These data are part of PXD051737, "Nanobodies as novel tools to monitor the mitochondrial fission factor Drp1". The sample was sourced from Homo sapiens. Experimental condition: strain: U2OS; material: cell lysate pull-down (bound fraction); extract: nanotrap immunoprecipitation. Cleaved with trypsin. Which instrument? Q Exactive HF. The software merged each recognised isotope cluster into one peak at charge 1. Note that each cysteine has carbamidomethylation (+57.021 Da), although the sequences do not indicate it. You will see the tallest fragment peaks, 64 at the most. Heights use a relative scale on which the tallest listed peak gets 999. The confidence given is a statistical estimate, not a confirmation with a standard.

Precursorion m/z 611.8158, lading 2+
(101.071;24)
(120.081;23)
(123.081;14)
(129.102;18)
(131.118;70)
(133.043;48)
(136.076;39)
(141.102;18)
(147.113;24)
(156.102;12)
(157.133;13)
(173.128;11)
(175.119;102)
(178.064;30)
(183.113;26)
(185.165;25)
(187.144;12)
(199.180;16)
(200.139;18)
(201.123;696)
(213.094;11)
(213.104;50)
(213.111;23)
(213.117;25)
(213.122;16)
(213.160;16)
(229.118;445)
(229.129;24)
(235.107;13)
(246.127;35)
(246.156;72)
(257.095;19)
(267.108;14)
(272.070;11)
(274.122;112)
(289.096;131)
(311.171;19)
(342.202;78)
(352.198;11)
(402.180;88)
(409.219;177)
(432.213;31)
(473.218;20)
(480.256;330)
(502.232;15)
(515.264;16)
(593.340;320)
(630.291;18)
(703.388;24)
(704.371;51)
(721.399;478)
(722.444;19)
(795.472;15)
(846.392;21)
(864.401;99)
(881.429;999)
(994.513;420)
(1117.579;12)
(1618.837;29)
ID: DIICQIAYAR, 0.99
Mods: only the fixed ones
Formula: C53H87N15O16S
Calculated mass: 1221.6176 Da
Matched intensity: 87%
Bond coverage: 8 of 9
Protein match: Large ribosomal subunit protein uL18 (RPL5, P46777)
Position in protein: 59-68
Organism: Homo sapiens
Measured neutral mass: 1221.617 Da
Assignments:
imm(Q)	101.071
imm(C(cam))	133.043
imm(Y)	136.076
y1	175.119
a2	201.123
b2	229.118
y2-NH3	229.129
int. AY	235.107
int. IC-CO	246.127
y2	246.156
int. IC	274.122
int. CQ	289.096
b3	342.202
int. ICQ	402.180
y3	409.219
int. CQIA	473.218
y4	480.256
b4	502.232
int. IICQ	515.264
y5	593.340
b5	630.291
y6-NH3	704.371
y6	721.399
y7-NH3	864.401
y7	881.429
y8	994.513